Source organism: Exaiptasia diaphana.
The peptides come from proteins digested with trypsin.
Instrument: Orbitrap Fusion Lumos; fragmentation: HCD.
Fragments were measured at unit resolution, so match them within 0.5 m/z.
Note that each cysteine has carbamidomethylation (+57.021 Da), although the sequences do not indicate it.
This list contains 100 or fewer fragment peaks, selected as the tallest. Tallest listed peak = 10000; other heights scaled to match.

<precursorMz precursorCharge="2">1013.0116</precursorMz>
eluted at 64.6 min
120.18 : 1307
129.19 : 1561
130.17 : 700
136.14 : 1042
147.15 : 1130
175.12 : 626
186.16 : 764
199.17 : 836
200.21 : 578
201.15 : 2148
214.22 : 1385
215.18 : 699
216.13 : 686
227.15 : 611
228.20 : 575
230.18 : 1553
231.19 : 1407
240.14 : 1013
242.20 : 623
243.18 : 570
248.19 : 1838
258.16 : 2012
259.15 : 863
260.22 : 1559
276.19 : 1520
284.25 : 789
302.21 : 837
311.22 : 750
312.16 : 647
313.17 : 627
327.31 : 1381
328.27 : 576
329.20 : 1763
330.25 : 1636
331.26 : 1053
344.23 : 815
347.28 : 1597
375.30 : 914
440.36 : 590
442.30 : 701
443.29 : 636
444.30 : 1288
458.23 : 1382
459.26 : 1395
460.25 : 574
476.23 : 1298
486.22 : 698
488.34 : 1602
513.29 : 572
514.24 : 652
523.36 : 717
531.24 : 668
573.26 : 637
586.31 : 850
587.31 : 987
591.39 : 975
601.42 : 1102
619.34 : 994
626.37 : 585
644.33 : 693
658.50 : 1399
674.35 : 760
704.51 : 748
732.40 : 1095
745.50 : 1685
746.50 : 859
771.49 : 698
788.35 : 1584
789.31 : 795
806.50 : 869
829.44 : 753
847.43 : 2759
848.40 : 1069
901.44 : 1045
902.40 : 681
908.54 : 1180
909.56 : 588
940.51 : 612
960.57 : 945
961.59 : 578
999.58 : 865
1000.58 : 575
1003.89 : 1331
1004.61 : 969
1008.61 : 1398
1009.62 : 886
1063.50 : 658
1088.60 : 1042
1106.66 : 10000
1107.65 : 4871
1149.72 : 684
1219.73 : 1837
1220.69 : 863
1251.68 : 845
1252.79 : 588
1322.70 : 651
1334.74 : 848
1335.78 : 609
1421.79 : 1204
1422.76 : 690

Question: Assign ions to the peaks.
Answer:
* 120.18 = immonium F
* 129.19 = y1-H2O
* 136.14 = immonium Y
* 147.15 = y1
* 242.20 = y2-H2O
* 248.19 = a2
* 258.16 = b2-H2O
* 260.22 = y2
* 276.19 = b2
* 329.20 = b3-H2O
* 347.28 = b3
* 375.30 = y3
* 458.23 = b4-H2O
* 459.26 = b4-NH3
* 460.25 = b4-NH3 iso1
* 476.23 = b4
* 488.34 = y4
* 586.31 = b5-H2O
* 587.31 = b5-NH3
* 601.42 = y5
* 658.50 = y6
* 674.35 = b6-NH3
* 745.50 = y7
* 746.50 = y7 iso1
* 788.35 = b7-H2O
* 806.50 = b7
* 901.44 = b8-H2O
* 908.54 = y8
* 909.56 = y8 iso1
* 999.58 = b9-NH3
* 1000.58 = b9-NH3 iso1
* 1009.62 = y9
* 1088.60 = y10-H2O
* 1106.66 = y10
* 1107.65 = y10 iso1
* 1219.73 = y11
* 1220.69 = y11 iso1
* 1334.74 = y12
* 1335.78 = y12 iso1
* 1421.79 = y13
* 1422.76 = y13 iso1

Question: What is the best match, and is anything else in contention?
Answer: QFAEQSDIPTYSGLLDLK
P(correct): 99%
Close rivals: none

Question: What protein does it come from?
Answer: Glycosyl hydrolase family 13 catalytic domain-containing protein (A0A913XXK1), residues 331 to 348.

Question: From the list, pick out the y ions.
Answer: y1, y2, y3, y4, y5, y6, y7, y8, y9, y10, y11, y12 and y13.

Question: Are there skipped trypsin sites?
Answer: No missed sites.